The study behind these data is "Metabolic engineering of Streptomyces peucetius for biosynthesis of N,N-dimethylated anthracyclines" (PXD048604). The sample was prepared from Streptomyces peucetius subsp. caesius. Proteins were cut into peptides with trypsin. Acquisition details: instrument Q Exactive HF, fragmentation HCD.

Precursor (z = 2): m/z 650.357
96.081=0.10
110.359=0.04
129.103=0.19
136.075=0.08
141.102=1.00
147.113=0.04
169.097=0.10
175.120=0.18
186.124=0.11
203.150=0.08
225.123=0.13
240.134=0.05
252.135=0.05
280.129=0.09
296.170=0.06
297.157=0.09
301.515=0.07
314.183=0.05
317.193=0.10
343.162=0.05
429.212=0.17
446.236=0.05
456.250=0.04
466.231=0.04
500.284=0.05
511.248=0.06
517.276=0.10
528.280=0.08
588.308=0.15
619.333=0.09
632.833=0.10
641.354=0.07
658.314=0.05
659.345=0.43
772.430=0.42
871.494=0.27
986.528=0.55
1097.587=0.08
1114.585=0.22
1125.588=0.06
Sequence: [Carbamidomethyl]-KQDVIAAAEAAR, likely, 80%; else K[Carbamidomethyl]QDVIAAAEAAR, unlikely, 5%
Too few site-determining ions to place the modification firmly.
Peak assignments for the leading candidate: y1 = 175.120; b1 = 186.124; b2-H2O = 296.170; b2-NH3 = 297.157; b2 = 314.183; y3 = 317.193; int(QDV) = 343.162; b3 = 429.212; y4 = 446.236; a4 = 500.284; b4-NH3 = 511.248; y5 = 517.276; b4 = 528.280; y6 = 588.308; b5 = 641.354; y7 = 659.345; y8 = 772.430; y9 = 871.494; y10 = 986.528; y11 = 1114.585; b11 = 1125.588